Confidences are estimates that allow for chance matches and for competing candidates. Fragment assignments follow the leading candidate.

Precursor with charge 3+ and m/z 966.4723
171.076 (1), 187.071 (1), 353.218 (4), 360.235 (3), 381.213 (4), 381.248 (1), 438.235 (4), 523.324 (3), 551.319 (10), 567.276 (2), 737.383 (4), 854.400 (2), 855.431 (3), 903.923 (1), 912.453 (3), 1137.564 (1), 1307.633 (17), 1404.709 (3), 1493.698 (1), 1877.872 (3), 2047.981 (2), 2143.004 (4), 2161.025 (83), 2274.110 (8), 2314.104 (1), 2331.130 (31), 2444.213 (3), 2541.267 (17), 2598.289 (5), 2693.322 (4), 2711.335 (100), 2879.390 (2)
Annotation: {"360.24": "y3 +GKR", "855.43": "y8", "912.45": "y9 +G", "1137.56": "y11 +PQ", "1307.63": "y13 +P[Oxidation]G", "1493.70": "y15 +GE", "903.92": "y18²⁺ +GQQ", "1877.87": "y19 +A", "2047.98": "y21 +GL", "2161.03": "y22 +P[Oxidation]", "2274.11": "y23 +I", "2331.13": "y24 +G", "2444.21": "y25 +I", "2541.27": "y26 +P", "2598.29": "y27 +G", "2711.34": "y28 +P[Oxidation]", "187.07": "b2 +GE", "567.28": "b6", "737.38": "b8 +GI", "1404.71": "b15", "2143.00": "y22-H2O", "2314.10": "y24-NH3", "2693.32": "y28-H2O", "171.08": "internal P[Oxidation]G", "381.21": "internal P[Oxidation]GPI", "381.25": "internal PIGI", "438.24": "internal P[Oxidation]GPIG", "551.32": "internal P[Oxidation]GPIGI"}
Proposed peptide: GEP[Oxidation]GPIGIP[Oxidation]GLAGQQGEP[Oxidation]GPQGP[Oxidation]P[Oxidation]GPDGKR
How sure: very weak
Runners-up: GEP[Oxidation]GPIGIP[Oxidation]GLAGQQGEP[Oxidation]GPQGPP[Oxidation]GP[Oxidation]DGKR [very weak]
Too few site-determining ions to place the modification firmly.
Measured neutral mass: 2896.395 Da

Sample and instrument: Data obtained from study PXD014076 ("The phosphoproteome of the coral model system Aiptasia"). This one is from Exaiptasia diaphana. Recorded for this sample: material: whole anemones; extract: TiO2 phosphopeptide enrichment after high pH fractionation. The protein sample was treated with trypsin for digestion. The peak lists were processed by MaxQuant, which moves fragments of known charge to their 1+ m/z.